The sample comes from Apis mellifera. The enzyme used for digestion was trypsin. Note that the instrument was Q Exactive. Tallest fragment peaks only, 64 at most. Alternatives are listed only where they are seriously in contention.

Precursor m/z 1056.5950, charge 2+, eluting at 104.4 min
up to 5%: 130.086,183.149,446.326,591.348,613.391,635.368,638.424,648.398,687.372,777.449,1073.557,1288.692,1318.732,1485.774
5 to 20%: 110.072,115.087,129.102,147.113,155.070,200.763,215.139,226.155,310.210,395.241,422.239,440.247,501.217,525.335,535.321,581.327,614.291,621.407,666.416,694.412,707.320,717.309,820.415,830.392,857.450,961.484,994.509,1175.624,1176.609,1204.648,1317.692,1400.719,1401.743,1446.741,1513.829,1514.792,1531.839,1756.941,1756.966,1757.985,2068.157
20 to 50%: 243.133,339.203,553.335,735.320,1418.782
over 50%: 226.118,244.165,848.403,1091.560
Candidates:
- IEIPQITLIPHHESFIPK, probability 99%
Modifications: none
Precursor mass error: -1.2 ppm
Matched intensity: 51%
Cleavages seen: 11 of 17
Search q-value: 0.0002
Organism: Apis mellifera
Observed mass: 2111.175 Da
Matched peaks: 110.07 H immonium | 129.10 y1-18 | 130.09 y1-17 | 147.11 y1 | 215.14 a2 | 226.16 y2-18 | 243.13 b2 | 244.17 y2 | 339.20 int(IPQ) | 440.25 int(PQIT) | 501.22 int(PHHE) | 553.34 a5 | 581.33 b5 | 591.35 y5 | 666.42 a6 | 694.41 b6 | 735.32 int(PHHESF) | 777.45 b7-18 | 857.45 y7 | 994.51 y8 | 1073.56 y9-18 | 1091.56 y9 | 1204.65 y10 | 1401.74 y12-17 | 1418.78 y12 | 1756.97 y15